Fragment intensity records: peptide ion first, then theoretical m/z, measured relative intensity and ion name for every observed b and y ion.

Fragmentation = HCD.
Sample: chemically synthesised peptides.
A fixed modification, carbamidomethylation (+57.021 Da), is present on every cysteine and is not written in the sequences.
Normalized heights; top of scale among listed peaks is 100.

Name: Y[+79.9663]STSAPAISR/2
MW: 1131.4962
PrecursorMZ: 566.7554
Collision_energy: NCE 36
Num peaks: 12
175.119 10 y1+
262.151 13 y2+
272.166 18 y5++
331.069 12 b2+
375.235 5 y3+
432.117 8 b3+
446.272 6 y4+
543.325 100 y5+
614.362 26 y6+
701.394 41 y7+
802.442 24 y8+
889.474 6 y9+

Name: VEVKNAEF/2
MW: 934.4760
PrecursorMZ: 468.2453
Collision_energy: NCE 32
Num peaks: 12
166.086 100 y1+
229.118 72 b2+
295.129 3 y2+
321.184 2 b6++
328.187 5 b3+
480.209 3 y4+
570.325 6 b5+
608.304 29 y5+
641.362 16 b6+
707.372 61 y6+
770.404 10 b7+
836.415 16 y7+

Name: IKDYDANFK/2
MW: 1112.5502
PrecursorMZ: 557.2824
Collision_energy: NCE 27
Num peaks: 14
147.113 4 y1+
242.186 15 b2+
294.181 4 y2+
357.213 6 b3+
408.224 2 y3+
479.261 11 y4+
500.740 69 y8++
594.288 6 y5+
635.304 4 b5+
757.352 16 y6+
820.384 1 b7+
872.378 100 y7+
967.452 1 b8+
1000.473 10 y8+

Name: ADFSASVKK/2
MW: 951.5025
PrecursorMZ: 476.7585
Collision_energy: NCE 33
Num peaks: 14
147.113 19 y1+
187.071 30 b2+
275.208 36 y2+
310.192 2 y6++
334.140 5 b3+
374.276 10 y3+
383.727 21 y7++
421.172 3 b4+
441.240 10 y8++
461.308 24 y4+
532.345 45 y5+
619.377 100 y6+
766.446 49 y7+
881.473 19 y8+

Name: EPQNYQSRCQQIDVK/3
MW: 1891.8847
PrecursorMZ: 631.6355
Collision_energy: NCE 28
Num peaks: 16
147.113 12 y1+
246.181 41 y2+
361.208 7 y3+
474.292 5 y4+
523.774 10 y8++
567.290 44 y9++
602.351 5 y5+
631.320 100 y10++
646.278 1 b10++
712.851 55 y11++
730.409 2 y6+
760.326 3 b6+
769.873 62 y12++
824.363 2 b13++
833.902 20 y13++
890.440 3 y7+

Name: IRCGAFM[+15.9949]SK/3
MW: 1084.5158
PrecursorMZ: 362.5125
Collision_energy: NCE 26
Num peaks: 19
147.113 12 y1+
215.615 6 b3++
234.145 36 y2+
244.126 15 b4++
264.628 17 y4++
270.192 12 b2+
279.644 6 b5++
300.147 3 y5++
381.180 45 y3+
408.673 2 y7++
430.223 7 b3+
470.212 5 b8++
486.723 96 y8++
487.245 100 b4+
528.249 92 y4+
558.282 46 b5+
599.286 14 y5+
656.307 7 y6+
705.350 9 b6+

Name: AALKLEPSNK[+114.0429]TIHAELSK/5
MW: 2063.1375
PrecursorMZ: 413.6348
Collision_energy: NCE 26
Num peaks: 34
143.081 34 b2+
147.113 15 y1+
234.145 14 y2+
256.166 3 b3+
274.158 2 y5++
313.697 5 b6++
342.687 37 y6++
347.229 13 y3+
380.884 5 y9+++
384.261 2 b4+
399.229 40 y7++
418.898 7 y10+++
423.238 3 b11+++
447.909 3 y11+++
449.753 52 y8++
462.761 14 b9++
476.271 15 y4+
480.260 100 y12+++
497.345 6 b5+
547.309 37 y5+
560.969 2 y14+++
570.822 33 y9++
573.313 3 b15+++
603.667 45 y15+++
626.387 21 b6+
627.844 35 y10++
671.360 28 y11++
684.367 30 y6+
719.886 38 y12++
784.407 6 y13++
797.452 6 y7+
810.472 3 b8+
840.949 3 y14++
898.499 8 y8+

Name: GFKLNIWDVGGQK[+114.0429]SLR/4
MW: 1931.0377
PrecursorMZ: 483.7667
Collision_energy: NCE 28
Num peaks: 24
175.119 15 y1+
205.097 5 b2+
288.203 10 y2+
309.190 6 y4++
373.219 15 y5++
375.235 43 y3+
401.730 24 y6++
420.555 5 y10+++
430.245 85 b7++
446.276 12 b4+
479.775 66 y8++
487.758 5 b8++
537.293 100 b9++
560.319 77 b5+
576.657 13 y14+++
617.373 27 y4+
630.328 56 y10++
673.403 96 b6+
745.432 12 y5+
802.453 21 y6+
859.482 90 b7+
958.543 12 y8+
974.509 11 b8+
1073.570 5 y9+

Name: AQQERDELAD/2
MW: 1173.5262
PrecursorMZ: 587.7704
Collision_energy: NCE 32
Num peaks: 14
134.045 26 y1+
200.103 45 b2+
205.082 57 y2+
364.670 5 b6++
429.191 26 b7++
485.733 14 b8++
613.305 7 b5+
718.337 6 y6+
728.332 7 b6+
847.379 16 y7+
857.375 100 b7+
970.459 64 b8+
975.438 49 y8+
1041.496 9 b9+